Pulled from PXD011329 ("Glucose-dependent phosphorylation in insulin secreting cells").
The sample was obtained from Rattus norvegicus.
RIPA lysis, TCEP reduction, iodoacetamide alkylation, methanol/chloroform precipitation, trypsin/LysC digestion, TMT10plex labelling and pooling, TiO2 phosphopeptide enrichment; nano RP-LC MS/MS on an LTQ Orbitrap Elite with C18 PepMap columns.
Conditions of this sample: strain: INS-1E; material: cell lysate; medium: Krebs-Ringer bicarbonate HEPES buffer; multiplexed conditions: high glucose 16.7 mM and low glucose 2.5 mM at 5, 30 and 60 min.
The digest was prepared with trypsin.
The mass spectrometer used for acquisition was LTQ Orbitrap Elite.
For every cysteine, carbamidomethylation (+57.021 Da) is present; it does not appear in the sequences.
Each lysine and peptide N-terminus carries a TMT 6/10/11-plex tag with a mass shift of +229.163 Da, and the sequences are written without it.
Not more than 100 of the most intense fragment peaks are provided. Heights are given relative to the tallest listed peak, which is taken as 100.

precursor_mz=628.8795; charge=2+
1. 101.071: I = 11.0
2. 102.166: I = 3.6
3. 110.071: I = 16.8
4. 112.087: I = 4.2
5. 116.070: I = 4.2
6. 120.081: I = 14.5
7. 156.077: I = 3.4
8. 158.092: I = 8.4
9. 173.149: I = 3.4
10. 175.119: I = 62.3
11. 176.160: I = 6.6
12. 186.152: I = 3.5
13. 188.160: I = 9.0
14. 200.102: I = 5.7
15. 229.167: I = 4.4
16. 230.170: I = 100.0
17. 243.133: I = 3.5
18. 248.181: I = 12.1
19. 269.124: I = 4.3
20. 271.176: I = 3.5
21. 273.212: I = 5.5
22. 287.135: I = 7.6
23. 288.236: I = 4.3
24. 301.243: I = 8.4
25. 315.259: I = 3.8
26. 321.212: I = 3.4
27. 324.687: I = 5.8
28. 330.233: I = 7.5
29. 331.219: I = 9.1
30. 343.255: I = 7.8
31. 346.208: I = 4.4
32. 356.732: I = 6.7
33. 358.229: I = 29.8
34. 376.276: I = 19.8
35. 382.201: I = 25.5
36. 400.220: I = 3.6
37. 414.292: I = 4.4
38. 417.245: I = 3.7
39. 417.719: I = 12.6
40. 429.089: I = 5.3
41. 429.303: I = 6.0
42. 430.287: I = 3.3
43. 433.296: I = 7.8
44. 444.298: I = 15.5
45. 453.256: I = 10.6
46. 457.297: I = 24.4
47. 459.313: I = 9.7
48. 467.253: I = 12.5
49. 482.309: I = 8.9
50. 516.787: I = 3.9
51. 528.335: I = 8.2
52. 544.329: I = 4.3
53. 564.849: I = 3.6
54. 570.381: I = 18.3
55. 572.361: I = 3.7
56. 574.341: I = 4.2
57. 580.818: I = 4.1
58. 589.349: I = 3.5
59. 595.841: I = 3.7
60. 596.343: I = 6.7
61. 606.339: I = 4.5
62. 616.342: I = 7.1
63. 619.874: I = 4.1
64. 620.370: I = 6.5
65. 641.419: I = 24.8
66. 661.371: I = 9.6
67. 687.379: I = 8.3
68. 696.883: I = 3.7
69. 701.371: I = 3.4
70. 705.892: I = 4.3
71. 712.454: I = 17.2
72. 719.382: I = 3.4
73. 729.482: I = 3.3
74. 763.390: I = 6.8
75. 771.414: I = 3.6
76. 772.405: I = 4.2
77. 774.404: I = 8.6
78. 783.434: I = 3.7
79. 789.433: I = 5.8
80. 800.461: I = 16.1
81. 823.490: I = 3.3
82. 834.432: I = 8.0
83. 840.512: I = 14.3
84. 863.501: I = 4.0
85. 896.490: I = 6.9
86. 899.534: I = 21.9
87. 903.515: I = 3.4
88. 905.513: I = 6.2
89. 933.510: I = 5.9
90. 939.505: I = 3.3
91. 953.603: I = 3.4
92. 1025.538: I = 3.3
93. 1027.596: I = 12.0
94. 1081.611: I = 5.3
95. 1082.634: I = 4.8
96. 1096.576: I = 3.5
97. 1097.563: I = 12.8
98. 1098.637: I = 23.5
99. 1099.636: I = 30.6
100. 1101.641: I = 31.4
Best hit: QVLAAQLER
Chance of being right: 0.99
PTMs: only the fixed ones; Formula: C52[13C]4H98N15[15N]O16; Mass error: -0.5 ppm; Intensity explained: 43%; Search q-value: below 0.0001; Source protein: Aldehyde dehydrogenase family 16 member A1 (Aldh16a1, Q3T1L0); Protein positions: 604-612; Taxon: Rattus norvegicus; Neutral mass: 1255.744 Da; Order taken from the database: none
Identified fragments: 101.071 -> imm(Q), 112.087 -> imm(R-NH3), 158.092 -> y1-NH3, 175.119 -> y1, 230.170 -> cleaved tag, 287.135 -> y2-NH3, 330.233 -> a1, 358.229 -> b1, 400.220 -> y3-NH3, 417.245 -> y3, 429.303 -> a2, 457.297 -> b2, 570.381 -> b3, 616.342 -> y5, 619.874 -> precursor-H2O²⁺, 620.370 -> precursor-NH3²⁺, 641.419 -> b4, 687.379 -> y6, 712.454 -> b5, 783.434 -> y7-NH3, 800.461 -> y7, 823.490 -> b6-NH3, 840.512 -> b6, 899.534 -> y8, 953.603 -> b7, 1082.634 -> b8